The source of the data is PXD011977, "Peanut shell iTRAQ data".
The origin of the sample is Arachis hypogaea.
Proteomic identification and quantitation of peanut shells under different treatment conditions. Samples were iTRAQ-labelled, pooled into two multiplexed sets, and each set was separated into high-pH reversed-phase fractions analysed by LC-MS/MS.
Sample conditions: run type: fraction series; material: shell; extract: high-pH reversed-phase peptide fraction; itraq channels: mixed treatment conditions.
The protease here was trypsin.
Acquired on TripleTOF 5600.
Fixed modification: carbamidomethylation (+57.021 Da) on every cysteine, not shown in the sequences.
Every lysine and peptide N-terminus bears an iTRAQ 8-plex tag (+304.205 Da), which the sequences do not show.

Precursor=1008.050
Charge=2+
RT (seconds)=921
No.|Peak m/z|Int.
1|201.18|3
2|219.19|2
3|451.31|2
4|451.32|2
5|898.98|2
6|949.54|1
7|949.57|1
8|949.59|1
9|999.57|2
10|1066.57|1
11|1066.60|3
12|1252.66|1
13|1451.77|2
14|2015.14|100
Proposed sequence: EIFRTDGEQALK [tentative] / ELFRTDGEQALK [tentative]
Ion assignments (top candidate): 451.32 is y(1), 1451.77 is b(10), 999.57 is p-NH3 2+, 1252.66 is b(8), 949.57 is y(6), 1066.57 is b(6)